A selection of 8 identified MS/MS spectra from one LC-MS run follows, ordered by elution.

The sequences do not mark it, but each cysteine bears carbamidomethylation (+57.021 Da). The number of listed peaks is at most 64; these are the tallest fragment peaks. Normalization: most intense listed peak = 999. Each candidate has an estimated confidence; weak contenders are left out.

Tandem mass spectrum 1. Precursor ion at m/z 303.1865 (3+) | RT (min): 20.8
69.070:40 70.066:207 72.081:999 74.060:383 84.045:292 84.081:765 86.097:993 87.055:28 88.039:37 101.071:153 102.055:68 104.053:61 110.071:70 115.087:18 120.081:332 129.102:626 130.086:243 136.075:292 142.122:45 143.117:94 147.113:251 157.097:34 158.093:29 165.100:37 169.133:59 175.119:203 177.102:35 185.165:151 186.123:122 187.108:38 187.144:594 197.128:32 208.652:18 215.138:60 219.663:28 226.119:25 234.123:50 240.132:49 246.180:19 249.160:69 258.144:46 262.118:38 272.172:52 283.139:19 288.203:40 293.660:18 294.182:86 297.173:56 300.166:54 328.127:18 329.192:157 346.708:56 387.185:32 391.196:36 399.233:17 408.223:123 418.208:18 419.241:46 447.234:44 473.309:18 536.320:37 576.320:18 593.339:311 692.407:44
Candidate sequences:
* TLVGKNFK with an M+1 precursor [very strong, 99%]
Mods: none
Formula: C42H71N11O11
Share of listed intensity explained: 71%
From protein: Protein disulfide-isomerase (MEDL_49254, A0A8S3TYR7)
Observed mass: 906.538 Da (M+1 peak)
Identified fragments:
mz,ion
72.081,imm. V
86.097,imm. L/I
84.081,imm. K-NH3
129.102,y1-H2O
187.144,a2
74.060,y1^2+
120.081,imm. F
593.339,y5
147.113,y1
130.086,y1-NH3
408.223,y3
186.123,internal-GK
294.182,y2
215.138,b2
346.708,y6^2+
297.173,y5^2+
300.166,internal-GKN
234.123,internal-NF-CO
692.407,y6
447.234,internal-GKNF
262.118,internal-NF
536.320,y4
391.196,y3-NH3
157.097,internal-VG
197.128,b2-H2O
87.055,imm. N
399.233,internal-VGKN

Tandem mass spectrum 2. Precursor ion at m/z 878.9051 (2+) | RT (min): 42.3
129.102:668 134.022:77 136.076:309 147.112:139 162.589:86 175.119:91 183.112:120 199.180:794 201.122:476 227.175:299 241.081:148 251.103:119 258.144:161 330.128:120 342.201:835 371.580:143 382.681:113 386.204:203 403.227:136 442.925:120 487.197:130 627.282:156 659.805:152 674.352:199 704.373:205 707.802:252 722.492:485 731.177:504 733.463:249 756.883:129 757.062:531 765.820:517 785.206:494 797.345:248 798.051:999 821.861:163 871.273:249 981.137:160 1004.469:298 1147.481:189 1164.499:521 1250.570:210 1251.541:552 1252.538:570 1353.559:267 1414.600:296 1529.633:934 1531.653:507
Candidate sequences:
* ILDYSCSQDRDQQK with an M+1 precursor [very strong, 99%]
Mods: only the fixed ones
Formula: C71H114N22O28S
Share of listed intensity explained: 52%
From protein: ubiquitinyl hydrolase 1 (MEDL_16829, A0A8S3R4V8)
Observed mass: 1755.796 Da (M+1 peak)
Identified fragments:
mz,ion
1529.633,y12
342.201,b3
199.180,a2
129.102,y1-H2O
1252.538,y10 isotope
1251.541,y10
1164.499,y9
136.076,imm. Y
227.175,b2
1004.469,y8
1414.600,y11
1353.559,b11
707.802,y11^2+
386.204,y3-NH3
674.352,y5
1147.481,y9-NH3
821.861,y13^2+
258.144,y2-NH3
147.112,y1
403.227,y3
251.103,internal-YS

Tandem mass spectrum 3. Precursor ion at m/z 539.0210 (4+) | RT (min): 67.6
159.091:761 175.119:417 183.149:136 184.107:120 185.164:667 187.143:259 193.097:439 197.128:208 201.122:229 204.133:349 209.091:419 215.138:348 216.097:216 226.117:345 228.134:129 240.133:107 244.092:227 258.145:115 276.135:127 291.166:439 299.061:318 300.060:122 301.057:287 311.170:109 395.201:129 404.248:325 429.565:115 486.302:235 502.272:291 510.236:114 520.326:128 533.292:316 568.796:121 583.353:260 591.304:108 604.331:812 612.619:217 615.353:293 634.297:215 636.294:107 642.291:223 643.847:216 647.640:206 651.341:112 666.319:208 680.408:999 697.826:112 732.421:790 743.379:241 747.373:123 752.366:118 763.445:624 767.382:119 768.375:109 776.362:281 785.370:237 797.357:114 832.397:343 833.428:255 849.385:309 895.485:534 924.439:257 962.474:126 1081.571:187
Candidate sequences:
* VINKEEDENWYKAELSGK with an M+1 precursor [very strong, 98%]
Mods: none
Formula: C95H146N24O33
Share of listed intensity explained: 32%
From protein: GRB2 (MEDL_57883, A0A8S3UXG3)
Observed mass: 2152.055 Da (M+1 peak)
Identified fragments:
mz,ion
604.331,y6
732.421,y7
159.091,imm. W
185.164,a2
895.485,y8
291.166,y3
204.133,y2
404.248,y4
533.292,y5
849.385,y14^2+
1081.571,y9
258.145,y5-H2O^2+

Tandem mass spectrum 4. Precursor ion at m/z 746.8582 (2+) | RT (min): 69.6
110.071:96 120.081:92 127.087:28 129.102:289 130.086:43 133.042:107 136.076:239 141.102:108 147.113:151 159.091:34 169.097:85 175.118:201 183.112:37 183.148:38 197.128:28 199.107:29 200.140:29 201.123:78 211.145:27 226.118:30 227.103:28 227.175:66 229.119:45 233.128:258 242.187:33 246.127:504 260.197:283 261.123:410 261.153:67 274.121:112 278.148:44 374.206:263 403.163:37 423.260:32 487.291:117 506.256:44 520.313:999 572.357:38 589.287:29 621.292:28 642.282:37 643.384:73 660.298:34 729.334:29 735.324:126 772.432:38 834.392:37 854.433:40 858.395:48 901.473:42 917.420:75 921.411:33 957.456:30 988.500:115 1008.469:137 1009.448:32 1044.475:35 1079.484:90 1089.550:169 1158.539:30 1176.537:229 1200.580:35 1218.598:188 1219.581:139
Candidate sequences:
* CIETSEEAINIGR with an M+1 precursor [very strong, 99%]
Mods: only the fixed ones
Formula: C60H102N18O24S
Share of listed intensity explained: 24%
Observed mass: 1491.702 Da (M+1 peak)
Identified fragments:
mz,ion
246.127,a2
175.118,y1
1218.598,y11
1089.550,y10
988.500,y9
274.121,b2
133.042,a1
643.384,y6
901.473,y8
772.432,y7
572.357,y5
403.163,b3
1200.580,y11-H2O

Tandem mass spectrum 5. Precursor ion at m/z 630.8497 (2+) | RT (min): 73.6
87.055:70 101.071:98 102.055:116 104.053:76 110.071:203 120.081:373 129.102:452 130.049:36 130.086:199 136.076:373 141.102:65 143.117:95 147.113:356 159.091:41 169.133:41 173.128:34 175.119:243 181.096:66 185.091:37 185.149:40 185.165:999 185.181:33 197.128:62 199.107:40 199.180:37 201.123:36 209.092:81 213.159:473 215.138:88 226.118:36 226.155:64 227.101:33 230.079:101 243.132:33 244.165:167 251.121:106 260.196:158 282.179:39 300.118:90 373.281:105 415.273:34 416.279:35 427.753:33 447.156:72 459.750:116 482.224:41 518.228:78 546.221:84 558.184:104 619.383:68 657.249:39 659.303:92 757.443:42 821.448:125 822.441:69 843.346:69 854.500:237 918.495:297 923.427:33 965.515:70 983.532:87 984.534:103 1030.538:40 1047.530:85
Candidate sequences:
* VIEPSDM(ox)VLLK with an M+1 precursor [very strong, 99%]
Mods: oxidation on M7
Formula: C56H98N12O18S
Share of listed intensity explained: 57%
From protein: EH domain-binding protein 1-like protein 1,EH domain-binding protein 1 (MEDL_37971, A0A8S3T1M5)
Observed mass: 1259.685 Da (M+1 peak)
Identified fragments:
mz,ion
185.165,a2
213.159,b2
129.102,y1-H2O
147.113,y1
918.495,y8
854.500,y8-CH4SO
130.086,y1-NH3
260.196,y2
821.448,y7
102.055,imm. E
459.750,y8^2+
373.281,y3
984.534,y9-CH4SO isotope
659.303,internal-PSDM(ox)VL
300.118,internal-PSD
983.532,y9-CH4SO
1047.530,y9
546.221,internal-PSDM(ox)V
104.053,imm. M
447.156,internal-PSDM(ox)
619.383,y5
757.443,y7-CH4SO
427.753,y8-CH4SO^2+

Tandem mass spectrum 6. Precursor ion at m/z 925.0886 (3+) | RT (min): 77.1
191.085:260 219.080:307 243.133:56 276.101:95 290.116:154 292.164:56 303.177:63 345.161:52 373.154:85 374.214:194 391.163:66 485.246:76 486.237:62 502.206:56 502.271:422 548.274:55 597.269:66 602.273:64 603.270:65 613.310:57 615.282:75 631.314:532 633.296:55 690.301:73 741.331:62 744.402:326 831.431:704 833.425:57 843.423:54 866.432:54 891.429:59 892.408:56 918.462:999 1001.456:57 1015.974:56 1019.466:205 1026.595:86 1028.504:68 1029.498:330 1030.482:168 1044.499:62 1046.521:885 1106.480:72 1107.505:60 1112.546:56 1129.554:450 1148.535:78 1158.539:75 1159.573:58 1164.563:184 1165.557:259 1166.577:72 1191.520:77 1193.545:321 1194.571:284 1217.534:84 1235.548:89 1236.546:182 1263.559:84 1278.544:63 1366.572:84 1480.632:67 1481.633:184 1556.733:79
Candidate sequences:
* SMATLEEKESEMNVM(ox)QSSLEQAQR with an M+1 precursor [very strong, 98%]
Mods: oxidation on M15
Formula: C110H186N32O45S3
Share of listed intensity explained: 75%
From protein: RDX (MEDL_36806, A0A8S3T3C9)
Observed mass: 2772.244 Da (M+1 peak)
Identified fragments:
mz,ion
918.462,y8
1046.521,y9
831.431,y7
631.314,y5
1129.554,y10-CH4SO
502.271,y4
1029.498,y9-NH3
744.402,y6
1193.545,y10
219.080,b2
191.085,a2
1019.466,b9
374.214,y3
1481.633,b13 isotope
1236.546,b11 isotope
290.116,b3
276.101,internal-M(ox)Q
1235.548,b11
373.154,b4-H2O
1217.534,b11-H2O
1366.572,b12
1191.520,b21-NH3^2+
485.246,y4-NH3
615.282,b6-H2O
1028.504,y9-H2O
1480.632,b13
391.163,b4
303.177,y2
486.237,b5-H2O
613.310,y5-H2O
1001.456,b9-H2O
243.133,internal-LE
633.296,b6
345.161,internal-MNV

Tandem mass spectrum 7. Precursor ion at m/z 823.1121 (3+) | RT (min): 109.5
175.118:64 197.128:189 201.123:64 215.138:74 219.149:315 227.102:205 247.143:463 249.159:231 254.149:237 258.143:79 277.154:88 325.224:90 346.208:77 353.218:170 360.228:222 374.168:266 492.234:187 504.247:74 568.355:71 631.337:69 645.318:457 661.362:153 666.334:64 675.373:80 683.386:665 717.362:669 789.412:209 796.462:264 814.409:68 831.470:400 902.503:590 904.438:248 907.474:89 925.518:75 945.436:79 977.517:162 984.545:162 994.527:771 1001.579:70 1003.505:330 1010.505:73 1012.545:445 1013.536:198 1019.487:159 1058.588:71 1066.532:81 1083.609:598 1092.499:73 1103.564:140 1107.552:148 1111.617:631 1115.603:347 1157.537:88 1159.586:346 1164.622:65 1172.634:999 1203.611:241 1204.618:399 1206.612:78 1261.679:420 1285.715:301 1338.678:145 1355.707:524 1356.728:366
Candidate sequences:
* RQLGIDLESVPVGVVDNSELAQK with an M+1 precursor [very strong, 99%]
Mods: none
Formula: C106H180N30O37
Share of listed intensity explained: 35%
From protein: Large ribosomal subunit protein mL44 (MEDL_56896, A0A8S3UUI2)
Observed mass: 2466.314 Da (M+1 peak)
Identified fragments:
mz,ion
994.527,b9-H2O
683.386,b6
1111.617,b10
1355.707,y13
1012.545,b9
1159.586,y11
1003.505,y9
796.462,b7
904.438,y8
254.149,internal-PVG
789.412,y7
353.218,internal-VPVG
984.545,a9
1338.678,y13-NH3
675.373,y6
258.143,y2-NH3
346.208,y3
925.518,b8
568.355,b5

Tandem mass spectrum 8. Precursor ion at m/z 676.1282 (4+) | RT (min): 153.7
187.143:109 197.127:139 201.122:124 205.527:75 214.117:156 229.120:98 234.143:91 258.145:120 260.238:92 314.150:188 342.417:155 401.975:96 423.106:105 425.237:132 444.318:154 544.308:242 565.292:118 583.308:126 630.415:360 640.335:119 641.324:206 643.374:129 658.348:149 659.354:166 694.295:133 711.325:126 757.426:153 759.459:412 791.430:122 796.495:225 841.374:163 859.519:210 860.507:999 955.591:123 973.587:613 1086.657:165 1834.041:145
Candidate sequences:
* VNPFSLVPVLNDDGFILTESVAILK with an M+1 precursor [strong, 90%]
Mods: none
Formula: C126H202N28O37
Share of listed intensity explained: 64%
From protein: GST (MEDL_9263, A0A8S3QBD4)
Observed mass: 2700.484 Da (M+1 peak)
Identified fragments:
mz,ion
860.507,y8
973.587,y9
759.459,y7
630.415,y6
544.308,internal-PFSLV
641.324,b6-NH3
659.354,b6 isotope
1086.657,y10
214.117,b2
444.318,y4
757.426,b7
658.348,b6
197.127,internal-VP
201.122,internal-SL
955.591,y9-H2O
258.145,internal-SVA
640.335,b6-H2O
187.143,y3^2+

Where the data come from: The sample derives from Mytilus edulis. The sample: material: digestive gland mitochondria; extract: phosphoprotein enrichment; treatment: hypoxia-reoxygenation (10 min anoxia, 15 min reoxygenation). Protein digestion was performed with trypsin. Instrument: Q Exactive.